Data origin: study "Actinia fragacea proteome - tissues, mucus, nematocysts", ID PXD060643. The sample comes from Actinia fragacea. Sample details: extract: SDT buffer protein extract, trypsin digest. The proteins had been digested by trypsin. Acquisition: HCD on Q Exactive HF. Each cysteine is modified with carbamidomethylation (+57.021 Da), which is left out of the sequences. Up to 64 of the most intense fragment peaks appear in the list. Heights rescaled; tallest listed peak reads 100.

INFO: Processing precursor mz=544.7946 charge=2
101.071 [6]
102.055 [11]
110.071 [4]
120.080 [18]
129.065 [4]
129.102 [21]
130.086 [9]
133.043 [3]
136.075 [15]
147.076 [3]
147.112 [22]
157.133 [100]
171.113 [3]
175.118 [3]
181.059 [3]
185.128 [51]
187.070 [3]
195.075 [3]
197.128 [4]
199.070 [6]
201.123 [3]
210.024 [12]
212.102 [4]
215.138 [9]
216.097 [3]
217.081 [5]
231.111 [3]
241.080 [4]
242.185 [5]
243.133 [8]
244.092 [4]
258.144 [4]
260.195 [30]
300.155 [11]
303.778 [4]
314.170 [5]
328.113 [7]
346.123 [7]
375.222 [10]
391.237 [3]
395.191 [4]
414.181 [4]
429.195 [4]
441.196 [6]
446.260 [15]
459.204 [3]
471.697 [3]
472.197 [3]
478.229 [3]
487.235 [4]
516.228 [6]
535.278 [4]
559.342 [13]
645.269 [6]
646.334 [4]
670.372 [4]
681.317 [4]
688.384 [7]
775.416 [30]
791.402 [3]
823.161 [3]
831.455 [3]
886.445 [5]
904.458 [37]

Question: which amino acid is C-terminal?
K (lysine).

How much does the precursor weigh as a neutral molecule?
Computed: 1087.575 Da. Method: (m/z − 1.00728) × 2.

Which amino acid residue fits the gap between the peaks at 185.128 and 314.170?
The gap amounts to 129.042; the matching residue is glutamate (E) at residue mass 129.043.

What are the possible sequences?
- ALESEIADLK, 99%

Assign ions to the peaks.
{"E immonium": 102.06, "y1-H2O": 129.10, "y1-NH3": 130.09, "y1": 147.11, "a2": 157.13, "b2": 185.13, "int. AD": 187.07, "int. ES-H2O": 199.07, "int. LE-CO": 215.14, "int. ES": 217.08, "y2-H2O": 242.19, "int. LE": 243.13, "y2": 260.20, "int. IAD": 300.16, "b3": 314.17, "int. ESE-H2O": 328.11, "int. ESE": 346.12, "y3": 375.22, "int. EIAD": 429.20, "y4": 446.26, "int. LESE": 459.20, "y5": 559.34, "y6-H2O": 670.37, "y6": 688.38, "y7": 775.42, "y8-H2O": 886.45, "y8": 904.46}

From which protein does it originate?
Major antigen-like (LOC116302483, A0A6P8IMP2, Actinia tenebrosa), residues 1528 to 1537.

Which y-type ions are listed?
y1, y2, y3, y4, y5, y6, y7 and y8.

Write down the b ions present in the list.
b2 and b3.